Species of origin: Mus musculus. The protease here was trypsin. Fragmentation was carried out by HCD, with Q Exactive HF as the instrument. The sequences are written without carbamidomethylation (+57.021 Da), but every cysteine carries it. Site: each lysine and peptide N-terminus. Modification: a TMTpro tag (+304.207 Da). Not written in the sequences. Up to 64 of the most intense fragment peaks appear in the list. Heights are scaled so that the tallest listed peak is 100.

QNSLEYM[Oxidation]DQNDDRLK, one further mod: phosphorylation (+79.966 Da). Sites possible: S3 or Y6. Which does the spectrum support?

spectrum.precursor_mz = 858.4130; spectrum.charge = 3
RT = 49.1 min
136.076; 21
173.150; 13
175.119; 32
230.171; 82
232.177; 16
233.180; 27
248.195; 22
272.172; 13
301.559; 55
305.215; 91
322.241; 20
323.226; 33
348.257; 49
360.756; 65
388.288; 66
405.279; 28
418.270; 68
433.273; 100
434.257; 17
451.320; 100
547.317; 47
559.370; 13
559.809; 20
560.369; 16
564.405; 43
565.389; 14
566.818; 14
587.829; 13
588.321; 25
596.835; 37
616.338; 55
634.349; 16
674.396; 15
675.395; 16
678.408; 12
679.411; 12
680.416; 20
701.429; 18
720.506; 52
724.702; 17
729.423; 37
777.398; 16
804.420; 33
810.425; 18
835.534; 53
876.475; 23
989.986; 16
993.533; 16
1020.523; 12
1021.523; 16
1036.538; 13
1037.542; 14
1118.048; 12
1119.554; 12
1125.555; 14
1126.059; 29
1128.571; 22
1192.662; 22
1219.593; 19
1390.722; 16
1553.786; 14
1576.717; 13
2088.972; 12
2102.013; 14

The site is Y6, that is, QNSLEY[Phospho]M[Oxidation]DQNDDRLK. Take b3 at 634.349 and b5 at 876.475: this evidence fits Y6 and not S3.

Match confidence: good
Runners-up: QNS[Phospho]LEYM[Oxidation]DQNDDRLK (speculative)
Peak identities for the leading candidate: 451.32 [y1], 564.41 [y2], 720.51 [y3], 360.76 [y3 2+], 835.53 [y4], 418.27 [y4 2+], 1192.66 [y7], 596.84 [y7 2+], 433.27 [b1], 547.32 [b2], 634.35 [b3], 876.48 [b5], 587.83 [y7-H2O 2+], 588.32 [y7-NH3 2+], 1390.72 [y9-CH4SO], 616.34 [b3-H2O], 729.42 [b4-H2O], 405.28 [a1], 136.08 [Imm-Y], 305.22 [intact tag]